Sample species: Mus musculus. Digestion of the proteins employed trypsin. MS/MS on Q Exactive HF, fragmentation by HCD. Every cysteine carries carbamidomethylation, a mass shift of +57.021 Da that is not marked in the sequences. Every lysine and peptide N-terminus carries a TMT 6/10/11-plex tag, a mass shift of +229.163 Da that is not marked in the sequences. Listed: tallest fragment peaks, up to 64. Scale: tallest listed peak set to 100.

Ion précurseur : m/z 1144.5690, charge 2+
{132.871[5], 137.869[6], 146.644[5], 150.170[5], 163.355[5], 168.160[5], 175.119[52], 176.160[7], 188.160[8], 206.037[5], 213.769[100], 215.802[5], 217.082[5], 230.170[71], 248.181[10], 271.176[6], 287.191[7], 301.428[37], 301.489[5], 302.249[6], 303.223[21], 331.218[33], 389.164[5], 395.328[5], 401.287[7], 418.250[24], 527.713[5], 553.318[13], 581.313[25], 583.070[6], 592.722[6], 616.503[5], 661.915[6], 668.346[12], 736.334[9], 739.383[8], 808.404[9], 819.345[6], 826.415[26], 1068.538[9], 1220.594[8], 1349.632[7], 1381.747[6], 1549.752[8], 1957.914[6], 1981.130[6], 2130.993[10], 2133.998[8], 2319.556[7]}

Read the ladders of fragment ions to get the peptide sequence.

A precursor at m/z 1144.5690 with charge 2+ means a neutral mass of 2287.123 Da.

y ions in order from the C-terminus, measured from water plus a proton (19.018):
y1 175.119: +156.101 = R
y3 401.287: +226.168 = perhaps L/I + L/I
y ion 1220.594: +819.307 = an unread stretch
y ion 1349.632: +129.038 = E
y ion 1549.752: +200.120 = a gap (could be L/I + S, or T + V, in either order)
y ion 1957.914: +408.162 = an unread stretch
Beyond the last y ion, up to the whole peptide (MH+): 330.22 = T with the terminal +229.16

b ions in order from the N-terminus, measured from a proton (1.007):
b1 331.218: +330.211 = T with the terminal +229.16
b2 418.250: +87.032 = S
b3 581.313: +163.063 = Y
b4 668.346: +87.033 = S
b5 739.383: +71.037 = A
b6 826.415: +87.032 = S
b8 1068.538: +242.123 = a gap (could be E + L/I, in either order)

Given the precursor mass, the b ion at 826.415 and the y ion at 1349.632 break bonds that are 113.09 apart: L/I

Reading, N- to C-terminus: TSYSASLE<gap 819.307><gap 226.168>R (unresolved stretches are given as masses). I and L are not distinguished.

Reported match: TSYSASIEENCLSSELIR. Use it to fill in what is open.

ENC[Carbamidomethyl]LSSE weighs 819.307, for the gap of 819.307.
LI weighs 226.168, for the gap of 226.168.
Total: 2287.120 Da calculated, 2287.123 Da from the precursor.

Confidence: very high, 99%
Peak labels: 175.12 is y1 | 217.08 is int. SE | 230.17 is intact tag | 271.18 is y2-NH3 | 303.22 is a1 | 331.22 is b1 | 401.29 is y3 | 418.25 is b2 | 553.32 is a3 | 581.31 is b3 | 668.35 is b4 | 739.38 is b5 | 808.40 is b6-H2O | 826.42 is b6 | 1068.54 is b8 | 1220.59 is y10 | 1349.63 is y11 | 1549.75 is y13 | 1957.91 is y17